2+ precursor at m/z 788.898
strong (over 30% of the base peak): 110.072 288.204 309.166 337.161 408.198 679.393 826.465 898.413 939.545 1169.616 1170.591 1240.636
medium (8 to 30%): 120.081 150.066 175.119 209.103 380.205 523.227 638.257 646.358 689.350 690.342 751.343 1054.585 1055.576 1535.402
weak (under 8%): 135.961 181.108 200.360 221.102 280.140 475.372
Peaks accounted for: y5 = 679.393; b5 = 408.198; b4 = 337.161; y10 = 1240.636; y9 = 1169.616; a4 = 309.166; y7 = 939.545; y6 = 826.465; Imm-H = 110.072; b9 = 898.413; y2 = 288.204; b6 = 523.227; b8 = 751.343; int(AH) = 209.103; b7 = 638.257; a5 = 380.205; Imm-F = 120.081; y11^2+ = 689.350; y8 = 1054.585; y1 = 175.119; int(AAH) = 280.140; int(AH-CO) = 181.108
Matches:
* GAAHADDLFPFFLR [99%]
Modified residues: none
Formula: C75H105N19O19
Monoisotopic mass: 1575.7834 Da
Share of listed intensity explained: 86%
Backbone bonds with an ion: 9 of 13
Protein match: ATP-dependent RNA helicase SUPV3L1, mitochondrial (SUPV3L1, Q8IYB8)
Taxon: Homo sapiens
Order not fixed by the main ion series: G1-A3, P10-F12

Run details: Organism(s): Homo sapiens. Fragmentation technique: HCD.